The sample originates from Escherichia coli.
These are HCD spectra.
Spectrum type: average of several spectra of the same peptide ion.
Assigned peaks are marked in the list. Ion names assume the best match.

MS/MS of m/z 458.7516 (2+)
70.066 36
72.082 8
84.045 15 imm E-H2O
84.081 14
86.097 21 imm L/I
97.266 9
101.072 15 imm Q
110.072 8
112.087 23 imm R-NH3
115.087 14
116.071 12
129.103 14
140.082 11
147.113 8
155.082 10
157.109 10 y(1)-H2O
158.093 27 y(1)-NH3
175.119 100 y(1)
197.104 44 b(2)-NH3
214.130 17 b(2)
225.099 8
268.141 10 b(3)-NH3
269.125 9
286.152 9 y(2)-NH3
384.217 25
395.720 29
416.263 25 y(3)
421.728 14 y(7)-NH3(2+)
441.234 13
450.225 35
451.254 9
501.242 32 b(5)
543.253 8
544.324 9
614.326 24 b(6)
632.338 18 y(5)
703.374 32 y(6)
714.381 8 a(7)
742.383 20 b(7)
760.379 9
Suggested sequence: GRASELQR, very high, 99%
Mods: none
Theoretical neutral mass: 915.4886 Da
Share of listed intensity explained: 61%
Backbone bonds with an ion: 5 of 7
From protein: Chaperone protein Skp (skp, P0AEU7)
Order taken from the database: G1-R2, S4-E5